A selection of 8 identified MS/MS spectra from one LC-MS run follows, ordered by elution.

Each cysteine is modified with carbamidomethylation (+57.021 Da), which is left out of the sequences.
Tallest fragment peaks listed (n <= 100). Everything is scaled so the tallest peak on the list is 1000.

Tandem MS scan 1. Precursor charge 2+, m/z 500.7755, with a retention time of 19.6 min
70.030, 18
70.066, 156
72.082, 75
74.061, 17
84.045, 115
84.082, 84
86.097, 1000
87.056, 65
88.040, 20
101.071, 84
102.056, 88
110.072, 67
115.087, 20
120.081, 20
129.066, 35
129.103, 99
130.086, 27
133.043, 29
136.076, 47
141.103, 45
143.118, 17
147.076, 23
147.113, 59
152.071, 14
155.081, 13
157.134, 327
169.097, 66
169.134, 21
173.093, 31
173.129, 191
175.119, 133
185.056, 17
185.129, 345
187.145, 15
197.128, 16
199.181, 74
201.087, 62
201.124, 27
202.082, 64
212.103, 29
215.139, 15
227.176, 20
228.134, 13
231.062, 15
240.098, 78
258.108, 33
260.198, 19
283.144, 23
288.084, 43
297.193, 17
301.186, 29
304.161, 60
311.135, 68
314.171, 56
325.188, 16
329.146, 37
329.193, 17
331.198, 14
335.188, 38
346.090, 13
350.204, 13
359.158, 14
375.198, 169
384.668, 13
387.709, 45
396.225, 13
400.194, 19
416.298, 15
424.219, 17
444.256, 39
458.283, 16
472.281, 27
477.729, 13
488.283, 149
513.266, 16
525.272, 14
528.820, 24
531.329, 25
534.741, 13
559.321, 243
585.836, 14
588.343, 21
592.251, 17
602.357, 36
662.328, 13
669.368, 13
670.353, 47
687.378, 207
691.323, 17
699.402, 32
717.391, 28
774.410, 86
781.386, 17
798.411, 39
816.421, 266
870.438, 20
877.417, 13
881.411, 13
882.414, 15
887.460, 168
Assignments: imm E-H2O at 84.05, imm L/I at 86.10, imm Q at 101.07, imm E at 102.06, a2 at 157.13, int. AE-CO at 173.09, y1 at 175.12, b2 at 185.13, int. AE at 201.09, int. EQ-H2O at 240.10, int. EQ at 258.11, y2 at 304.16, int. AEQ-H2O at 311.14, b3 at 314.17, int. AEQ at 329.15, y6-H2O 2+ at 335.19, y3 at 375.20, b4-H2O at 424.22, y4 at 488.28, b5 at 513.27, y5 at 559.32, y6-H2O at 669.37, y6-NH3 at 670.35, y6 at 687.38, y7-H2O at 798.41, y7 at 816.42, y8-NH3 at 870.44, y8 at 887.46
Peptide candidates:
- LAEQALAER | firm, 99%
Precursor mass error: +1.5 ppm | Bond coverage: 8 of 8 | From protein: Acyl-coenzyme A dehydrogenase (GPY51_14025, A0A6L9JM91) | Location: 758-766

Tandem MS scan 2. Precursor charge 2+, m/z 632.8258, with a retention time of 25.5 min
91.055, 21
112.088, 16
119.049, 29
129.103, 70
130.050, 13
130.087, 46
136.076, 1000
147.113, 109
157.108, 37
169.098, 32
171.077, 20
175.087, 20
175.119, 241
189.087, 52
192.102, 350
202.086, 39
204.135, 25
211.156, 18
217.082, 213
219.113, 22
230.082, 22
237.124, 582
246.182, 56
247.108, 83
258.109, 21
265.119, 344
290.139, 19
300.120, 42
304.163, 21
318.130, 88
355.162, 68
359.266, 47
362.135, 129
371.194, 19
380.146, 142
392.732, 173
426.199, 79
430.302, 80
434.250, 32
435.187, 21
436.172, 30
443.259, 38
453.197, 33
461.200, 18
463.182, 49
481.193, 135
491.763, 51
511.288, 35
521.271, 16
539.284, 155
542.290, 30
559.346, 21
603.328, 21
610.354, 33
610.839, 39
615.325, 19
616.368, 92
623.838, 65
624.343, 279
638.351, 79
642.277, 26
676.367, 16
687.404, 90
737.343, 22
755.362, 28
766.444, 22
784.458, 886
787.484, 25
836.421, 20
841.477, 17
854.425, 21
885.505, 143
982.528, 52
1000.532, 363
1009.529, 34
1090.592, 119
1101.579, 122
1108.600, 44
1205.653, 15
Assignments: y1-H2O at 129.10, y1-NH3 at 130.09, imm Y at 136.08, y1 at 147.11, int. PA at 169.10, int. TD-CO at 189.09, int. TD at 217.08, a2 at 237.12, y2 at 246.18, b2-H2O at 247.11, int. AGE at 258.11, b2 at 265.12, int. TDT-H2O at 300.12, int. TDT at 318.13, int. PAGE at 355.16, y3 at 359.27, b3-H2O at 362.14, int. GEAL at 371.19, b3 at 380.15, y8 2+ at 392.73, int. PAGEA at 426.20, y4 at 430.30, y9-H2O 2+ at 434.25, y9 2+ at 443.26, a4 at 453.20, b4-H2O at 463.18, b4 at 481.19, y10-H2O 2+ at 491.76, int. PAGEAL at 539.28, y11-H2O 2+ at 542.29, y5 at 559.35, y6 at 616.37, y7 at 687.40, y8-H2O at 766.44, y8 at 784.46, y9 at 885.51, y10-H2O at 982.53, y10 at 1000.53, y11 at 1101.58
Peptide candidates:
- YTDTPAGEALVK | firm, 99%
Precursor mass error: +1.9 ppm | Bond coverage: 11 of 11 | From protein: Phosphoenolpyruvate carboxykinase (ATP) (pckA, Q7NA45) | Location: 523-534
Likely co-fragmented peptide: RVGYLVVSTDR, charge 2, m/z 632.85; its peaks: y1 at 175.12, y6 at 676.37, b7 at 787.48, y9 at 1009.53, b10 at 1090.59, y10 at 1108.60

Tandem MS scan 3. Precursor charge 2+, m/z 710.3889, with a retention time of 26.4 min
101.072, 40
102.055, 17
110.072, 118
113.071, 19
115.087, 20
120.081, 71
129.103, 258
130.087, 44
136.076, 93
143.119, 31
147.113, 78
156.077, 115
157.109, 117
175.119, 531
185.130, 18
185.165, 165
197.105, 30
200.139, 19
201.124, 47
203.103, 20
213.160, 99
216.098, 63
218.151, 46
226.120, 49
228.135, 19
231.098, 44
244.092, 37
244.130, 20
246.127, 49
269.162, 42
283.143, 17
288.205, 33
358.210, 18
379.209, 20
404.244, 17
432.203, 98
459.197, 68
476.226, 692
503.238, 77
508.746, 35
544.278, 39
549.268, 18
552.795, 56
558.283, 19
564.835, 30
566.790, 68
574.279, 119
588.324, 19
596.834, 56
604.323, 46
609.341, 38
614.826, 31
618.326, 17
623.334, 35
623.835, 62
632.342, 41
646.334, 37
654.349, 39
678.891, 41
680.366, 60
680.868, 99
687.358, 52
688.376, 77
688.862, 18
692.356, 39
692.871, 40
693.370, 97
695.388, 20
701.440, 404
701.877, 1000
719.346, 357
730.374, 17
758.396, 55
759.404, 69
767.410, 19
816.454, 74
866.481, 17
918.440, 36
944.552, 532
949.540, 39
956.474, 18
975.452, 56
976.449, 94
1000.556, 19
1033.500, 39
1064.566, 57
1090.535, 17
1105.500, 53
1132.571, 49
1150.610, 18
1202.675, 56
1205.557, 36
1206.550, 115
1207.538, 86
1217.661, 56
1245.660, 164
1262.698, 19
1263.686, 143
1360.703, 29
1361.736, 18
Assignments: imm F at 120.08, y1-H2O at 157.11, y1 at 175.12, int. VI-CO at 185.17, b2-NH3 at 197.11, int. LN-CO at 200.14, int. SL at 201.12, int. VI at 213.16, int. LN at 228.14, int. DK at 244.13, y2 at 288.21, b4-NH3 at 459.20, b4 at 476.23, b9-NH3 2+ at 508.75, b10-NH3 2+ at 558.28, b10 2+ at 566.79, b5 at 604.32, b11-NH3 2+ at 614.83, b11 2+ at 623.33, y11-NH3 2+ at 623.84, y11 2+ at 632.34, y6 at 701.44, precursor-NH3 2+ at 701.88, b6 at 719.35, y7 at 816.45, y8 at 944.55, b9 at 1033.50, b10 at 1132.57, a11 at 1217.66, b11 at 1245.66, y11 at 1263.69
Peptide candidates:
- RGFDKDSLNVIR | firm, 99%
Precursor mass error: +0.2 ppm | Bond coverage: 7 of 11 | From protein: Acyl-[acyl-carrier-protein]--UDP-N-acetylglucosamine O-acyltransferase (lpxA, Q7N8N5) | Location: 205-216

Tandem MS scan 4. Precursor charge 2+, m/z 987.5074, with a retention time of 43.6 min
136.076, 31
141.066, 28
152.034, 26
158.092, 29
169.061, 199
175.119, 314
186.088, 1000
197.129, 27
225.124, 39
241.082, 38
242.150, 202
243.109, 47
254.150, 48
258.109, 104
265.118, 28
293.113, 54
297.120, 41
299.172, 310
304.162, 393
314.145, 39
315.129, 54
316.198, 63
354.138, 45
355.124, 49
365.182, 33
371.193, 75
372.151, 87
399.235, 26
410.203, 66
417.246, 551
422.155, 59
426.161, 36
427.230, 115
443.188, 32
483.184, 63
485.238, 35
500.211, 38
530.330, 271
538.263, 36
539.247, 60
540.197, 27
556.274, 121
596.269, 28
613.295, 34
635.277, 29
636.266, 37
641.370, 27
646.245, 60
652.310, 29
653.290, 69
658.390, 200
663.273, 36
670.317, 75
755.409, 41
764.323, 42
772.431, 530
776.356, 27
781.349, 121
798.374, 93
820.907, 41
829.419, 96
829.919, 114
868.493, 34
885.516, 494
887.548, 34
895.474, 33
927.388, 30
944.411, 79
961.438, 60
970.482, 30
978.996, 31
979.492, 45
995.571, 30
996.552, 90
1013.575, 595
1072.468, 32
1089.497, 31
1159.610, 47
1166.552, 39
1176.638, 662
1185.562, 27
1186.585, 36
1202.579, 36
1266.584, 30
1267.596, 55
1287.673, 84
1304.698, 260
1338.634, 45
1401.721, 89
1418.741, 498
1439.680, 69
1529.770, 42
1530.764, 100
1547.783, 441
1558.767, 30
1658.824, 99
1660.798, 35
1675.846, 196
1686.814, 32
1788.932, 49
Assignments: imm Y at 136.08, a2 at 158.09, b2-NH3 at 169.06, y1 at 175.12, b2 at 186.09, int. QI at 242.15, int. NQ at 243.11, int. QE at 258.11, b3 at 299.17, y2 at 304.16, int. QEN-H2O at 354.14, int. IQE at 371.19, int. QEN at 372.15, y3-H2O at 399.24, b4-NH3 at 410.20, y3 at 417.25, b4 at 427.23, int. IQEN at 485.24, int. QENQ at 500.21, y4 at 530.33, b5-H2O at 538.26, b5-NH3 at 539.25, b5 at 556.27, b6-H2O at 652.31, b6-NH3 at 653.29, y5 at 658.39, b6 at 670.32, y6-NH3 at 755.41, y6 at 772.43, b7-NH3 at 781.35, b7 at 798.37, y13-H2O 2+ at 829.42, y13-H2O 2+ isotope at 829.92, y7-NH3 at 868.49, y7 at 885.52, b8-NH3 at 944.41, b8 at 961.44, precursor-NH3 2+ at 979.00, precursor-NH3 2+ isotope at 979.49, y8-H2O at 995.57, y8-NH3 at 996.55, y8 at 1013.58, b9-NH3 at 1072.47, b9 at 1089.50, y9-NH3 at 1159.61, y9 at 1176.64, b10-NH3 at 1185.56, b10 at 1202.58, y10-NH3 at 1287.67, y10 at 1304.70, y11-NH3 at 1401.72, y11 at 1418.74, y12-H2O at 1529.77, y12-NH3 at 1530.76, y12 at 1547.78, y13-NH3 at 1658.82, y13 at 1675.85, y14 at 1788.93
Peptide candidates:
- GQIQENQYQLNQIIER | firm, 99%
Precursor mass error: +1.8 ppm | Bond coverage: 14 of 15 | From protein: Cell division coordinator CpoB (cpoB, A0A6L9JG67) | Location: 75-90

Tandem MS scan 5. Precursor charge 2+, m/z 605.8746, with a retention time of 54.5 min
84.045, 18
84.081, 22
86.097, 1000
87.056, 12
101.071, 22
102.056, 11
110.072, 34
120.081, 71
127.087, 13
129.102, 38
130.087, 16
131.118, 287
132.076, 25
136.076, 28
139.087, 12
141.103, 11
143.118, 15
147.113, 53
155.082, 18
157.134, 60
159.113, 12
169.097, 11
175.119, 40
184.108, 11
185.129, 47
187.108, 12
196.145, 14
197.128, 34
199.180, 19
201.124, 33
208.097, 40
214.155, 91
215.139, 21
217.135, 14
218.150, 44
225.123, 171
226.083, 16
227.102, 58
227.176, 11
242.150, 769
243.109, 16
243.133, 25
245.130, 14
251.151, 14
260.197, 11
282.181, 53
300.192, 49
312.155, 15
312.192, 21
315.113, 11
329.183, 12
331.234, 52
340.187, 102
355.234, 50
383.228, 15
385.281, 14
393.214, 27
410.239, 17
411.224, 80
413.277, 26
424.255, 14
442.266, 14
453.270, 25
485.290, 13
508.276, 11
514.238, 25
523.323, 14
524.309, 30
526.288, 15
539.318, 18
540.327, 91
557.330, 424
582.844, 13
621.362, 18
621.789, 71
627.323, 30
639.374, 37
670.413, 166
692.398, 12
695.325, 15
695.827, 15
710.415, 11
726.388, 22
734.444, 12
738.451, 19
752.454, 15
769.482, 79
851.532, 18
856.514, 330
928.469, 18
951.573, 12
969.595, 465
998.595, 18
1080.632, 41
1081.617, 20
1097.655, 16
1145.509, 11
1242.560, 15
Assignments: imm E-H2O at 84.05, imm K-NH3 at 84.08, imm L/I at 86.10, imm Q at 101.07, imm E at 102.06, y1-H2O at 129.10, y1-NH3 at 130.09, y1 at 147.11, int. IA-CO at 157.13, int. SV-CO at 159.11, int. SV-H2O at 169.10, int. IA at 185.13, int. SV at 187.11, y2-NH3 at 201.12, a2 at 214.16, int. EI-CO at 215.14, y2 at 218.15, b2-NH3 at 225.12, int. PE at 227.10, b2 at 242.15, int. EI at 243.13, int. ISV-H2O at 282.18, int. ISV at 300.19, int. QIS at 329.18, y3 at 331.23, int. LPE at 340.19, b3 at 355.23, int. PEIA at 411.22, int. ISVL at 413.28, b4-H2O at 424.26, b4 at 442.27, int. LPEI at 453.27, b5-H2O at 523.32, b5-NH3 at 524.31, y5-H2O at 539.32, y10-H2O 2+ at 540.33, y5 at 557.33, y6 at 670.41, b7-NH3 at 734.44, y7-NH3 at 752.45, y7 at 769.48, y8 at 856.51, y9 at 969.60, y10-NH3 at 1080.63, y10-NH3 isotope at 1081.62, y10 at 1097.66
Peptide candidates:
- IQISVLPEIAK | firm, 99%
Precursor mass error: +1.1 ppm | Bond coverage: 9 of 10 | From protein: Helix-turn-helix domain-containing protein (GPY51_24150, A0A6L9JXM1) | Location: 55-65

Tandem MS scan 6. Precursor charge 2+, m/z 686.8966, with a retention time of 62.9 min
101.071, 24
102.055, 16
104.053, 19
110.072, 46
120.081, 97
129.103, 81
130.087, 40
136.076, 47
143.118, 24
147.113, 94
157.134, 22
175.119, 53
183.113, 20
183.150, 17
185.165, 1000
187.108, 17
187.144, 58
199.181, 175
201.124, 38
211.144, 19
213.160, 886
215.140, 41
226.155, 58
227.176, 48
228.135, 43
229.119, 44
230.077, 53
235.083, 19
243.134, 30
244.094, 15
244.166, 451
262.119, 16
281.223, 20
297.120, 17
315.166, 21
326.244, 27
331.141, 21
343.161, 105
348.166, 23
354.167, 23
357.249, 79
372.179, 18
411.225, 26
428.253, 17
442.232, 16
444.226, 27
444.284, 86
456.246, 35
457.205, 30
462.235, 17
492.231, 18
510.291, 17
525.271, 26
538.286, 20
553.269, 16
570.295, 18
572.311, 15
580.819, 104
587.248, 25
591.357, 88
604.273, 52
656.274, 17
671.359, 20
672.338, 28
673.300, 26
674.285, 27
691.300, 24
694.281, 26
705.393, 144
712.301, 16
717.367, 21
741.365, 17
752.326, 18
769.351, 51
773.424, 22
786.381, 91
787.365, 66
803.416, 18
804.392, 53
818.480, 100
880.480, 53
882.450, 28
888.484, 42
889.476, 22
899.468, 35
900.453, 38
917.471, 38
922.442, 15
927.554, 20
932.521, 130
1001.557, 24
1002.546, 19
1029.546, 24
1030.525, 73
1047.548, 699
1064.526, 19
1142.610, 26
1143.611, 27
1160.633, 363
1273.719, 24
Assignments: imm F at 120.08, y1-H2O at 129.10, y1-NH3 at 130.09, y1 at 147.11, int. SL-H2O at 183.11, int. LP-CO at 183.15, a2 at 185.17, int. LI-CO at 199.18, int. SL at 201.12, int. LP at 211.14, b2 at 213.16, y2-H2O at 226.16, int. LI at 227.18, int. NL at 228.14, int. ID at 229.12, int. DN at 230.08, y2 at 244.17, int. NF at 262.12, b3 at 326.24, int. IDN at 343.16, y3 at 357.25, y4 at 444.28, int. LIDN at 456.25, int. DNLN at 457.21, int. LNFS at 462.24, b5-NH3 at 538.29, y10-NH3 2+ at 572.31, y10 2+ at 580.82, y6 at 705.39, y7 at 818.48, y8 at 932.52, y9-H2O at 1029.55, y9-NH3 at 1030.53, y9 at 1047.55, y10-NH3 at 1143.61, y10 at 1160.63, y11 at 1273.72
Peptide candidates:
- VLIDNLNFSLPK | firm, 99%
Precursor mass error: +1.8 ppm | Bond coverage: 10 of 11 | From protein: Energy-dependent translational throttle protein EttA (ettA, A0A6L9JRA0) | Location: 337-348

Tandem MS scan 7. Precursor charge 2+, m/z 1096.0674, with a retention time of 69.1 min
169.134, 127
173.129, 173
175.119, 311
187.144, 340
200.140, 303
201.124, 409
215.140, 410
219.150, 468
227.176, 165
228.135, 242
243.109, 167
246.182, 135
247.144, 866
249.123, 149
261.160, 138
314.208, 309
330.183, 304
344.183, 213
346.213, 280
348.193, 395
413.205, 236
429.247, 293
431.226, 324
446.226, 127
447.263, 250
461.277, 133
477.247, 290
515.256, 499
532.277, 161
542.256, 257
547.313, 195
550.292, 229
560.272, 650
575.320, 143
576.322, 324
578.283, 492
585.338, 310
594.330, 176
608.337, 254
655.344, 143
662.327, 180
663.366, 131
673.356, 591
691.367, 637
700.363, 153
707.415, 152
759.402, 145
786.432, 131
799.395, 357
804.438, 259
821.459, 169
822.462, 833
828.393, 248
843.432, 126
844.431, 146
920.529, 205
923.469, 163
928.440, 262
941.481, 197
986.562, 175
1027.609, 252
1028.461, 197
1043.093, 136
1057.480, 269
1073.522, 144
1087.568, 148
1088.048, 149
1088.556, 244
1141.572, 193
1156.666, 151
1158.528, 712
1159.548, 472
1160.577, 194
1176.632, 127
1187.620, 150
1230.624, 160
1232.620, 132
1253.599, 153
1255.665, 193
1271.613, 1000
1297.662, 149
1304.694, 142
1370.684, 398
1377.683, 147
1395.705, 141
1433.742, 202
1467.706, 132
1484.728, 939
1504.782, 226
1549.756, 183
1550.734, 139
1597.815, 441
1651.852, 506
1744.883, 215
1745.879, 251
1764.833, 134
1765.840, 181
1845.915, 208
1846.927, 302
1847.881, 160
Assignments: a2 at 219.15, y2 at 246.18, b2 at 247.14, int. VLT at 314.21, int. FVT-H2O at 330.18, int. LTE at 344.18, b3 at 346.21, int. FVT at 348.19, b4-H2O at 429.25, b4 at 447.26, int. VTFL at 461.28, y5 at 547.31, b5-H2O at 576.32, b5 at 594.33, b6 at 707.42, y7 at 799.40, b7-NH3 at 804.44, b7 at 821.46, b8 at 920.53, y16 2+ at 923.47, y8 at 928.44, y9 at 1057.48, precursor-NH3 2+ at 1087.57, y10 at 1158.53, y10 isotope at 1159.55, y11-H2O at 1253.60, y11 at 1271.61, y12 at 1370.68, y13-NH3 at 1467.71, y13 at 1484.73, y14 at 1597.82, y15 at 1744.88, y15 isotope at 1745.88, y16 at 1845.92, y16 isotope at 1846.93
Peptide candidates:
- VFVTFLNVLTEEHDSDVVK | firm, 99%
Precursor mass error: -0.3 ppm | Bond coverage: 13 of 18 | From protein: Ribosome-binding factor A (rbfA, Q7MYY8) | Location: 51-69

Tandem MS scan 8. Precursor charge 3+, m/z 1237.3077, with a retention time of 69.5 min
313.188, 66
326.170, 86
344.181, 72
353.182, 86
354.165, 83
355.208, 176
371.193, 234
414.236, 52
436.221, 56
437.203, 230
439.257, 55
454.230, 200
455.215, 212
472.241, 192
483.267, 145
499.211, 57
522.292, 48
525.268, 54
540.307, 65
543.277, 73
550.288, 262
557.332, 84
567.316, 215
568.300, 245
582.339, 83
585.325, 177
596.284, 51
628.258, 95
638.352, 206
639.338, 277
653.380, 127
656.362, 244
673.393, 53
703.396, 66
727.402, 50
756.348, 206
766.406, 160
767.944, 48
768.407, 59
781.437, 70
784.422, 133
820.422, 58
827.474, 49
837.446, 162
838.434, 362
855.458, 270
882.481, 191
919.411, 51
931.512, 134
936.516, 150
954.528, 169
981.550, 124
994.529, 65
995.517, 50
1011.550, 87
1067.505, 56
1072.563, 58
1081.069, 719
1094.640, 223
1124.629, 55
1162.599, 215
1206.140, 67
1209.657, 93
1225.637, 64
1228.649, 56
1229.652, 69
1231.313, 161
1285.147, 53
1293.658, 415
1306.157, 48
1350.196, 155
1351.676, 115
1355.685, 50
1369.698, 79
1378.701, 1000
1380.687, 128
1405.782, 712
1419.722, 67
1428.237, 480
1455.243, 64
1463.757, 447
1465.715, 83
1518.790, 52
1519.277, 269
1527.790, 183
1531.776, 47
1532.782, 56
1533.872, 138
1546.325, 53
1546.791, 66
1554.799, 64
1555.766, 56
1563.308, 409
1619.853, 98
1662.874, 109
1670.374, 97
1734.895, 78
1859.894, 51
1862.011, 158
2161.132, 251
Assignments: int. LAQ at 313.19, int. LET-H2O at 326.17, int. LET at 344.18, b3-H2O at 353.18, b3-NH3 at 354.17, y3 at 355.21, b3 at 371.19, int. TLAQ at 414.24, b4-H2O at 454.23, b4-NH3 at 455.22, b4 at 472.24, y4 at 483.27, int. PSDAQ at 499.21, a5 at 557.33, b5-H2O at 567.32, b5-NH3 at 568.30, y5 at 582.34, b5 at 585.33, int. PSDAQE at 628.26, b6-H2O at 638.35, b6-NH3 at 639.34, y6 at 653.38, b6 at 656.36, y13 2+ at 703.40, b7-H2O at 766.41, y7 at 781.44, b7 at 784.42, a8 at 827.47, b8-H2O at 837.45, b8-NH3 at 838.43, b8 at 855.46, y8 at 882.48, y17 2+ at 931.51, b9-H2O at 936.52, b9 at 954.53, y9 at 981.55, b10-NH3 at 994.53, b10-NH3 isotope at 995.52, b10 at 1011.55, y20-NH3 2+ at 1072.56, y20 2+ at 1081.07, y10 at 1094.64, b11 at 1124.63, y21 2+ at 1162.60, y11 at 1209.66, precursor-H2O 3+ at 1231.31, y23-NH3 2+ at 1285.15, y23 2+ at 1293.66, y24 2+ at 1350.20, b13-NH3 at 1369.70, y25 2+ at 1378.70, y13 at 1405.78, y26-NH3 2+ at 1419.72, y26 2+ at 1428.24, y27-NH3 2+ at 1455.24, y27 2+ at 1463.76, y28-H2O 2+ at 1518.79, y28-NH3 2+ at 1519.28, y28 2+ at 1527.79, b14-H2O at 1531.78, b14-NH3 at 1532.78, y14 at 1533.87, y29-NH3 2+ at 1554.80, y29 2+ at 1563.31, y30 2+ at 1619.85, y31 2+ at 1670.37, y32 2+ at 1734.90, y17 at 1862.01, y20 at 2161.13
Peptide candidates:
- QLETLAQAVGIDFYPSDAQEKPVDIVTQAVQHAK | firm, 99%
Precursor mass error: +0.4 ppm | Bond coverage: 24 of 33 | From protein: Signal recognition particle protein (ffh, A0A6L9JQY5) | Location: 147-180

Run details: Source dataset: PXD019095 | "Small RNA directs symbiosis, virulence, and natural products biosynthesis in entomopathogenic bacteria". Species: Photorhabdus laumondii. Proteins were proteolysed with trypsin. Analysis was carried out on Q Exactive.